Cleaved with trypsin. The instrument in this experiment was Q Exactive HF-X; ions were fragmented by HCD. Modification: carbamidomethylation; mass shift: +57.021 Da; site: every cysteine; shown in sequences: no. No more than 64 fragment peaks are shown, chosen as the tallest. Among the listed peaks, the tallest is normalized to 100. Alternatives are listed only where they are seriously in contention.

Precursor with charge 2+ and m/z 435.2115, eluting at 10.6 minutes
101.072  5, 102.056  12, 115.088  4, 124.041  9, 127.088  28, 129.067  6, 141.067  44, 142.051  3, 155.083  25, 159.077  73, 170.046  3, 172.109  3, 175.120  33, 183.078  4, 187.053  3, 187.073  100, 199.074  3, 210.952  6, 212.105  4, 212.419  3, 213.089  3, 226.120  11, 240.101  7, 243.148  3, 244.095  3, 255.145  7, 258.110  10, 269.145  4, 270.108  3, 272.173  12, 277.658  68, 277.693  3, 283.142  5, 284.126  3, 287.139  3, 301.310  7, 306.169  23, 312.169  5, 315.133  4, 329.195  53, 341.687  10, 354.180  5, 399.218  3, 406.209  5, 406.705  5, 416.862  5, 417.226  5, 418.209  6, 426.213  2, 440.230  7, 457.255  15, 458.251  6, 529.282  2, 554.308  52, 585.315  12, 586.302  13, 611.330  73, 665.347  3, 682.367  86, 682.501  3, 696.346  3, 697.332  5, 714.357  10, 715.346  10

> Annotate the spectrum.
102.06 [a1] | 159.08 [a2] | 175.12 [y1] | 187.07 [b2] | 212.11 [int(GPG)] | 226.12 [int(PGA)] | 240.10 [int(GAE-18)] | 255.15 [y2-17] | 258.11 [int(GAE)] | 272.17 [y2] | 283.14 [int(GPGA)] | 284.13 [b3] | 312.17 [y3-17] | 315.13 [int(GAEG)] | 329.20 [y3] | 440.23 [y4-18] | 586.30 [y6] | 665.35 [y7-18]

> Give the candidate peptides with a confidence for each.
EGPGAEGPR
Probability: 99%
Also possible: n/a

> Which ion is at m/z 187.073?
m/z: 187.073 | Ion: b2 | Description: the first 2 residues (EG), charge 1+